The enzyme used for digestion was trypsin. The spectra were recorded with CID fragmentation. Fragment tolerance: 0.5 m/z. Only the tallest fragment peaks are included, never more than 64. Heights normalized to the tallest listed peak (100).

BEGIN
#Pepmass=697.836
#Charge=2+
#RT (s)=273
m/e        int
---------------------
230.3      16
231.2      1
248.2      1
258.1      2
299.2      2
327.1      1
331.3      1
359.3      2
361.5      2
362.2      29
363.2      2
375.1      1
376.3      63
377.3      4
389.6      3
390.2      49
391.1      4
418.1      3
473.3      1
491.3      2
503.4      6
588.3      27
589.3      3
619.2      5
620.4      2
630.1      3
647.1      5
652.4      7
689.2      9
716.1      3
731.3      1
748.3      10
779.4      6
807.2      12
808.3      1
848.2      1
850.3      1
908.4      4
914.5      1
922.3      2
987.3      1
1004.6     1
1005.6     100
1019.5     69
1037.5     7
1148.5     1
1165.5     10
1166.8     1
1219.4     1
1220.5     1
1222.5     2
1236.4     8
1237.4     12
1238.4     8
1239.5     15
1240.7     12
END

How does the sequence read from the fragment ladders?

The precursor ion at m/z 697.836 carries charge 2+, so its neutral mass is 1393.657 Da.

y series, read from the C-terminus, starting from water plus a proton (19.018):
y1 376.3: +357.3 = K(+229.16)
y3 588.3: +212.0 = a gap that could be D + P, or L/I + V
y4 748.3: +160.0 = C(+57.02)
y5 908.4: +160.1 = C(+57.02)
y6 1005.6: +97.2 = P
What remains between the final y ion and the whole peptide (MH+)? 389.1 = C(+57.02) with the terminal +229.16

From the N-terminus, the b series, with one proton (1.007) as its origin:
b1 390.2: +389.2 = C(+57.02) with the terminal +229.16
b3 647.1: +256.9 = a gap that could be A + W, or C(+57.02) + P, or E + Q, or R + T
b4 807.2: +160.1 = C(+57.02)
b6 1019.5: +212.3 = a gap that could be D + P, or L/I + V
Remaining mass between the last b ion and MH+ - H2O: 357.2 = K(+229.16)

Together the steps give (+229.16)-C(+57.02)PC(+57.02)C(+57.02)[gap 212.3]K(+229.16), with each open stretch written as its mass.

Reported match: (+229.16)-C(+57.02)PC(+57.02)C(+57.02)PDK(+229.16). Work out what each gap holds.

212.3: PD, 212.080 by calculation
The peptide's calculated mass is 1393.656 Da.

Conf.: 99%
Annotation:
359.3	y1-NH3
362.2	a1
376.3	y1
377.3	y1 iso1
390.2	b1
391.1	b1 iso1
503.4	y6(2+)
588.3	y3
589.3	y3 iso1
619.2	a3
647.1	b3
689.2	precursor-H2O(2+)
748.3	y4
779.4	a4
807.2	b4
808.3	b4 iso1
908.4	y5
1005.6	y6
1019.5	b6